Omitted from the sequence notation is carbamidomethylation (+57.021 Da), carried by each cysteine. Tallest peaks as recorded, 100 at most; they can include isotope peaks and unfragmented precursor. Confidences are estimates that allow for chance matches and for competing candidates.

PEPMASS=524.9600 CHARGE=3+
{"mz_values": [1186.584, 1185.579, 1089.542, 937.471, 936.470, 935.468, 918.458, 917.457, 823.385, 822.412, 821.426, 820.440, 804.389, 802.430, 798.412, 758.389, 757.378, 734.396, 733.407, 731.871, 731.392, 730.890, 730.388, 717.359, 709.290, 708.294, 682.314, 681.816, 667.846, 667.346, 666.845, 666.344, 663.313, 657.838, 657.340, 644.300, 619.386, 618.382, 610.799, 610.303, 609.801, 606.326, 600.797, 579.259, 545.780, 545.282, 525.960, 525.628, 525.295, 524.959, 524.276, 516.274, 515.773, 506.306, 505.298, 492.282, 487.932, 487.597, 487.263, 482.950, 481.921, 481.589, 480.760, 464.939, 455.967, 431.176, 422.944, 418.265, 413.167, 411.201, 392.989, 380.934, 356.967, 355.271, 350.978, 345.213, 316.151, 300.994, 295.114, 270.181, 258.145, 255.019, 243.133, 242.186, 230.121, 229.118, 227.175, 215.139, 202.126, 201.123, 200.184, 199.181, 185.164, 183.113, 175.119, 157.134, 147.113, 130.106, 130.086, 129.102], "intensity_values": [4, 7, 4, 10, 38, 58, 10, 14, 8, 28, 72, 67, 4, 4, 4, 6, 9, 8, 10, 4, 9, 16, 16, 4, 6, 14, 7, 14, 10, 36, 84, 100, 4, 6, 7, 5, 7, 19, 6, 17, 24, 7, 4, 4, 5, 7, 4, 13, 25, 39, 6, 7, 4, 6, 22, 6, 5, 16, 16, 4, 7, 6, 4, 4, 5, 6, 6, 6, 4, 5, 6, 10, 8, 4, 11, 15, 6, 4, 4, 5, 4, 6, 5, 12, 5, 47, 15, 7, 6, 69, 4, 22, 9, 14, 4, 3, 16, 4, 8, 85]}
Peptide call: LKLEESLREQAEK
Conf.: high, 99%
Elemental formula: C67H117N19O24
Monoisotopic mass: 1571.8519 Da
Error: +4.0 ppm
Cleavages seen: 6 of 12
Taxon: Homo sapiens
Order taken from the database: S6-E12
Fragment annotation:
147.113 → y1
480.760 → y8++
545.282 → y9++
609.801 → y10++
666.344 → y11++
730.388 → y12++
487.263 → y12+++
242.186 → b2
355.271 → b3
129.102 → y1-H2O
130.086 → y1-NH3
258.145 → y2-H2O
600.797 → y10-H2O++
657.340 → y11-H2O++
524.959 → p+++
130.106 → y1-H2O iso1
487.597 → y12+++ iso1
487.932 → y12+++ iso2
525.295 → p+++ iso1
525.628 → p+++ iso2
525.960 → p+++ iso3
545.780 → y9++ iso1
610.303 → y10++ iso1
657.838 → y11-H2O++ iso1
666.845 → y11++ iso1
667.346 → y11++ iso2
667.846 → y11++ iso3
730.890 → y12++ iso1
731.392 → y12++ iso2

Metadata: organism=Homo sapiens. enzyme=trypsin. Method used for fragmentation: HCD.